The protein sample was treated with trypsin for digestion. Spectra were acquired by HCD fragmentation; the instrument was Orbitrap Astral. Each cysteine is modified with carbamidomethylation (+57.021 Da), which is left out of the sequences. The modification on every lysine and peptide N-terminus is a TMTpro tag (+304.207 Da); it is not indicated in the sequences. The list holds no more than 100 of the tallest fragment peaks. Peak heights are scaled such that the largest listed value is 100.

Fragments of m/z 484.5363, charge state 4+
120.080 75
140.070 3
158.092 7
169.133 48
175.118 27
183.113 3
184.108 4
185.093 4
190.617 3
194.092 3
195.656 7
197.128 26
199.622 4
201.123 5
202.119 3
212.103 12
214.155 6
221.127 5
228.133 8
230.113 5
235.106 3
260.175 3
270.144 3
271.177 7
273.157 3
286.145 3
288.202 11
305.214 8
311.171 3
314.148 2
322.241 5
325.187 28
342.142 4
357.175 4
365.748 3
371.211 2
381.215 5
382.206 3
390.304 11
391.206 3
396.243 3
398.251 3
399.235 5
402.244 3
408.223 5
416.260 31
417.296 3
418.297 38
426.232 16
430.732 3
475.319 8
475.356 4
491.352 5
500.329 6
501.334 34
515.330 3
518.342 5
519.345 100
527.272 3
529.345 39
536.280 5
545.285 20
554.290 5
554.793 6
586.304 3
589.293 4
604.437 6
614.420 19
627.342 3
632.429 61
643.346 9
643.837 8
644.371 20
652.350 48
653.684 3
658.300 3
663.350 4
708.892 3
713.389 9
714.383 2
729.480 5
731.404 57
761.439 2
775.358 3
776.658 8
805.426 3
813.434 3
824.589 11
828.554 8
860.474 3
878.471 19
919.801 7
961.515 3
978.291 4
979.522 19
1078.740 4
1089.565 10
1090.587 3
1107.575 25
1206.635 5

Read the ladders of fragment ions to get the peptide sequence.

Precursor m/z = 484.5363, charge = 4+, neutral mass = 1934.116 Da.

y-ion series, C-terminus onward, starting at 19.018 (water plus a proton):
y1 175.118: +156.100 = R
y2 288.202: +113.084 = L/I
y3 416.260: +128.058 = Q
y4 529.345: +113.085 = L/I
y5 644.371: +115.026 = a mass that would fit D
y6 731.404: +87.033 = S
y7 878.471: +147.067 = F
y8 979.522: +101.051 = T
y9 1107.575: +128.053 = Q
y10 1206.635: +99.060 = V
From the last y ion to the whole peptide (MH+): 728.49 = an unresolved gap

b series, read from the N-terminus, starting from a proton (1.007):
b1 418.297: +417.290 = L/I with the terminal +304.21
b2 519.345: +101.048 = T
b3 632.429: +113.084 = L/I
b4 729.480: +97.051 = P
b5 828.554: +99.074 = V

Reading, N- to C-terminus: LTLPVQTFS[gap 115.026]LQLR (unresolved stretches are given as masses). I and L are not distinguished.

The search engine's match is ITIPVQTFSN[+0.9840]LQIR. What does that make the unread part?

115.026: N[+0.9840], 115.027 by calculation
Total: 1934.116 Da calculated, 1934.116 Da from the precursor.

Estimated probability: 0.99
Fragment assignments: 120.080 Imm-F; 158.092 y1-NH3; 169.133 internal PV-CO; 175.118 y1; 197.128 internal PV; 202.119 internal QT-CO; 212.103 internal QT-H2O; 228.133 internal VQ; 230.113 internal QT; 235.106 internal FS; 271.177 y2-NH3; 288.202 y2; 305.214 tag ion; 325.187 internal PVQ; 357.175 internal N[+0.9840]LQ; 390.304 a1; 398.251 y3-H2O; 399.235 y3-NH3; 416.260 y3; 418.297 b1; 426.232 internal PVQT; 430.732 y7-H2O²⁺; 491.352 a2; 501.334 b2-H2O; 519.345 b2; 529.345 y4; 545.285 y9-H2O²⁺; 554.290 y9²⁺; 554.793 y9²⁺ iso1; 604.437 a3; 614.420 b3-H2O; 627.342 y5-NH3; 632.429 b3; 643.346 y11-H2O²⁺; 643.837 y11-NH3²⁺; 644.371 y5; 652.350 y11²⁺; 708.892 y12²⁺; 713.389 y6-H2O; 714.383 y6-NH3; 729.480 b4; 731.404 y6; 828.554 b5; 878.471 y7; 961.515 y8-H2O; 979.522 y8; 1089.565 y9-H2O; 1107.575 y9; 1206.635 y10